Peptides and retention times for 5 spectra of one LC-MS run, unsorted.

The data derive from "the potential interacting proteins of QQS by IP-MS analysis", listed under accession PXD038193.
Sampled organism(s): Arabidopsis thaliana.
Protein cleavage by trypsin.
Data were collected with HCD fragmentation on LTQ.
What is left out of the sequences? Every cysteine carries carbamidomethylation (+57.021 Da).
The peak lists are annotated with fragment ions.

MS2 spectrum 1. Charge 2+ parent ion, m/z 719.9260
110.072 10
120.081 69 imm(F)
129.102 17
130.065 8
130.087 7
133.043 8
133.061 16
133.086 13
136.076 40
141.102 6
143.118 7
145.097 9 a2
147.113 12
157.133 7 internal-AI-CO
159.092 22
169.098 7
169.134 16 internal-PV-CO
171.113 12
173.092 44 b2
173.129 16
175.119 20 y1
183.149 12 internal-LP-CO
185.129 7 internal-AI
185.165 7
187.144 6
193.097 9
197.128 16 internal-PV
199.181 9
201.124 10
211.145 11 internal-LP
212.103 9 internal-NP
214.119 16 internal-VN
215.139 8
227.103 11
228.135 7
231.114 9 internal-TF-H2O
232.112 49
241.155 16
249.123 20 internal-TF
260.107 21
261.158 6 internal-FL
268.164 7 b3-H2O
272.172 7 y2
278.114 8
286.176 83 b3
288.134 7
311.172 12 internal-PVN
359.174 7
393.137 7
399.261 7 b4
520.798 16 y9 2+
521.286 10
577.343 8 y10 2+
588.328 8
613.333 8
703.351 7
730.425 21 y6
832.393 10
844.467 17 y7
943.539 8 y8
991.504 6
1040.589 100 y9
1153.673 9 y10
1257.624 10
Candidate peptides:
1. TAILPVNPTFLPR	firm
Elution time: 50.8 minutes

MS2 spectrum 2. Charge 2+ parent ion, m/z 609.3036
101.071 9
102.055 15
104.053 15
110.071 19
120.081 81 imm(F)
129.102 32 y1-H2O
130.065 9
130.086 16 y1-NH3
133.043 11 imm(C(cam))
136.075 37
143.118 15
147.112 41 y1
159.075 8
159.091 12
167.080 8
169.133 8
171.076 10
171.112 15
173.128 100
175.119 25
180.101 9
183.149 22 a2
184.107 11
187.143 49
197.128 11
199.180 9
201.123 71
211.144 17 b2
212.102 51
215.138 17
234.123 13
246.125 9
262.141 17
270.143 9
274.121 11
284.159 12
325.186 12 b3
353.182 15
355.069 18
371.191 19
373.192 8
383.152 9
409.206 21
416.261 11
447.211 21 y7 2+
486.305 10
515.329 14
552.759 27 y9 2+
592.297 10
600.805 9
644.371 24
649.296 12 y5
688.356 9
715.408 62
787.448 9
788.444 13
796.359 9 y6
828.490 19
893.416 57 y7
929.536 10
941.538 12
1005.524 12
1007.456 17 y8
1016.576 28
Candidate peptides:
1. LPNPFCDNLK	firm
Elution time: 37.3 minutes

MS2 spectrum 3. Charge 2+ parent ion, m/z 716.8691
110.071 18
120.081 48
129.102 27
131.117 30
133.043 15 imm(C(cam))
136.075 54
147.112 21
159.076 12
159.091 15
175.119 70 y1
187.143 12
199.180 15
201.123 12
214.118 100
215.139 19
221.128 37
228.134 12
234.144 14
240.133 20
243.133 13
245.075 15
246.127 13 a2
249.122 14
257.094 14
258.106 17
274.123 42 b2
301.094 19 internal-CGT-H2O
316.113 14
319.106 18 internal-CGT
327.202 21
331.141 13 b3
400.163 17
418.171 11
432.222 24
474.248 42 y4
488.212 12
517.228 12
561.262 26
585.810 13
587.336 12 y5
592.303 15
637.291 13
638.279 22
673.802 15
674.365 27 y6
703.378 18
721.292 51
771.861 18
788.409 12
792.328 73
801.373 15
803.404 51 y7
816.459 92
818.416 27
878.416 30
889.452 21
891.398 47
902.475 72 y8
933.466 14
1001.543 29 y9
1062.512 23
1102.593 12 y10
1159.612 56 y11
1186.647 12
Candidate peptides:
1. ICGTVVESLPMAR	firm
Elution time: 36.8 minutes

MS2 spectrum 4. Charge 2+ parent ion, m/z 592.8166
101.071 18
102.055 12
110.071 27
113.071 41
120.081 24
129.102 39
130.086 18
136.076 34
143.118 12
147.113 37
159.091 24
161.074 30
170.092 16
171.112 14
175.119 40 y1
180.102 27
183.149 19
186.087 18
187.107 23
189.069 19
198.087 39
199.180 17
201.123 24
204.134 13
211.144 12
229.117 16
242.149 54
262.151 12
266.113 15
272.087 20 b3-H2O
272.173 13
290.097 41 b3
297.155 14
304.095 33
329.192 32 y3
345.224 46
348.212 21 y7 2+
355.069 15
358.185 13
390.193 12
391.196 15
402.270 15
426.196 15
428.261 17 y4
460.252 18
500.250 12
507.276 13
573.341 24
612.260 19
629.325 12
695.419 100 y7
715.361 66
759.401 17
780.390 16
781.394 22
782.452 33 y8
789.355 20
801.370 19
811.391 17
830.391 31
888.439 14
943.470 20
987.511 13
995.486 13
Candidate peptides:
1. SSDLSPAVVPGR	firm
Elution time: 21.2 minutes

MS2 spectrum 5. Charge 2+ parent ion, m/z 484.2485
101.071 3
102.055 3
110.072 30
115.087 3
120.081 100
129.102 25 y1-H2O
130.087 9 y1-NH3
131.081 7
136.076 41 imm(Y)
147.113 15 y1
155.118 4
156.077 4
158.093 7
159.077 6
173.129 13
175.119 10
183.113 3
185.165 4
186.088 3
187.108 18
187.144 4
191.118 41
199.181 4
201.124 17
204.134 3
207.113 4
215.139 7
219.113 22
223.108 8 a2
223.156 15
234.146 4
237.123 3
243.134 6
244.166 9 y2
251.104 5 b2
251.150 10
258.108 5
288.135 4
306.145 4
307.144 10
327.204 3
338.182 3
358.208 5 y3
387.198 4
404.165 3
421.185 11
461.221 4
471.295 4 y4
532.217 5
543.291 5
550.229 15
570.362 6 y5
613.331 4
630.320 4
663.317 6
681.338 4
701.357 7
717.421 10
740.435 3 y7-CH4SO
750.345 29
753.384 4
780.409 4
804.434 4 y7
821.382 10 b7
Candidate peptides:
1. YSM[+15.9949]VINPK	firm
Likely interfering peptide: FASIENCK/2 at m/z 484.73, with b2 219.113, b3 306.145, y2 307.144, y3 421.185, y4 550.229, y5 663.317, y6 750.345
Elution time: 12.6 minutes